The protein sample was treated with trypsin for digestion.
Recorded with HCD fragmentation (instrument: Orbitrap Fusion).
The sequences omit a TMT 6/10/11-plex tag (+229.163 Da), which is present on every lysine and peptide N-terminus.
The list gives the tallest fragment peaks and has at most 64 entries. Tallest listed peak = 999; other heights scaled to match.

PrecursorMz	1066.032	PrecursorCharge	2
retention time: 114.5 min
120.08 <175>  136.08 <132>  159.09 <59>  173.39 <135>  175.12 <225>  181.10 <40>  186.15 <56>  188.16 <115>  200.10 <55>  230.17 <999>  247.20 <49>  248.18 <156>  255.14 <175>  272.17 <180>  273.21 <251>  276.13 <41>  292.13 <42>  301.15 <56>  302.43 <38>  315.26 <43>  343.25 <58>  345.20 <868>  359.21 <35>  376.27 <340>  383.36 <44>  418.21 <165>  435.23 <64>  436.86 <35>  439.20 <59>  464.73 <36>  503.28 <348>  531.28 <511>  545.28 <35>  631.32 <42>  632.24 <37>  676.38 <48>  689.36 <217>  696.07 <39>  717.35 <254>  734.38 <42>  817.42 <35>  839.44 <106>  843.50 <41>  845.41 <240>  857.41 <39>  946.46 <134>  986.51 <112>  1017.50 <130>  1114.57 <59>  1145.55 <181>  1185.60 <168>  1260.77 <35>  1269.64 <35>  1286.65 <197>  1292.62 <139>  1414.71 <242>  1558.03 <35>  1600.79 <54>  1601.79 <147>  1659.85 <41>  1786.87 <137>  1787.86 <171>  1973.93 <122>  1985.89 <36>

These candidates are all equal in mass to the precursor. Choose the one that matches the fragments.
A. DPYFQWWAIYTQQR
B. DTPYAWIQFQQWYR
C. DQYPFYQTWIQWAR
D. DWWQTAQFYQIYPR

DWWQTAQFYQIYPR, option D. b and y ion matches: 4 for A, 3 for B, 3 for C and 20 for D.

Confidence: 0.99
Ion assignments:
120.08 Imm-F
136.08 Imm-Y
159.09 Imm-W
175.12 y1
200.10 int AQ
230.17 whole tag
255.14 y2-NH3
272.17 y2
276.13 int QF
292.13 int YQ
301.15 int QTA
345.20 b1
418.21 y3-NH3
435.23 y3
439.20 int QFY
503.28 a2
531.28 b2
676.38 y5
689.36 a3
717.35 b3
817.42 a4
839.44 y6
845.41 b4
946.46 b5
986.51 y7
1017.50 b6
1114.57 y8
1145.55 b7
1185.60 y9
1286.65 y10
1292.62 b8
1414.71 y11
1600.79 y12
1786.87 y13
1787.86 y13 isotope